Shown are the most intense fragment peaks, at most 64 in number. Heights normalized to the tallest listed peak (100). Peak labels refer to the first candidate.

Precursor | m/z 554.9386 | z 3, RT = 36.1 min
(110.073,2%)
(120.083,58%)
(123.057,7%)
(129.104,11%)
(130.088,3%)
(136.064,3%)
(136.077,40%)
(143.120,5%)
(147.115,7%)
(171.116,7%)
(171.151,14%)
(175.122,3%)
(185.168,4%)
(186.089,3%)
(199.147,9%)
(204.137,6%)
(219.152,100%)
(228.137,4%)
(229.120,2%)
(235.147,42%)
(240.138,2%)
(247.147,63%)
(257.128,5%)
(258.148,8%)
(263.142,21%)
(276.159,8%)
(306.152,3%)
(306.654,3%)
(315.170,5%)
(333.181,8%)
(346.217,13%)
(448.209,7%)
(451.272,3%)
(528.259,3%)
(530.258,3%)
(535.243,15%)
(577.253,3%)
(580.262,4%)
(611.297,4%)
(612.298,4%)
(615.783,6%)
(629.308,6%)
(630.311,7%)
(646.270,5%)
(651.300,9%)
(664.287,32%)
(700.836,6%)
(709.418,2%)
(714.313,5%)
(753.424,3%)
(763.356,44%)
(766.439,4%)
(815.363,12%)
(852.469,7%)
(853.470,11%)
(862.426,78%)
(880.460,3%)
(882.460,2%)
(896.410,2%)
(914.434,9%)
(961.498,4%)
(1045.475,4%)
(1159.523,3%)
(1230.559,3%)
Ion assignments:
imm(H): 110.073
y1-H2O: 129.104
y1-NH3: 130.088
imm(Y): 136.077
y1: 147.115
a2: 235.147
internal AAN: 257.128
y2-H2O: 258.148
b2: 263.142
y2: 276.159
y4: 448.209
y5: 577.253
y10^2: 580.262
y11^2: 615.783
y12^2: 651.300
y13^2: 700.836
y6: 714.313
y7: 815.363
y8: 914.434
y9: 1045.475
y10: 1159.523
y11: 1230.559
Leading candidate: VYVAANMVTHEGDEK
Match probability: 98%
Calculated mass: 1661.7719 Da
Mass error: +13.2 ppm
Intensity explained: 28%
Bond coverage: 12 of 14
Precursor neutral mass: 1661.794 Da
Likely co-fragmented peptide: FVVVESDEGK, charge 2, m/z 554.79; its peaks: y2 204.137, b2 247.147, y3 333.181, b3 346.217, y5 535.243, y6 664.287, y7 763.356, y8 862.426, y9 961.498

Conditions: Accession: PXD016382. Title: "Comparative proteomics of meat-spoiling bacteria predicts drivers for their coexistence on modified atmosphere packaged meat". Sample conditions: material: bacterial cells; medium: meat simulation medium; time: exponential growth phase. enzyme=trypsin. Spectra from Q Exactive HF-X, fragmentation method HCD.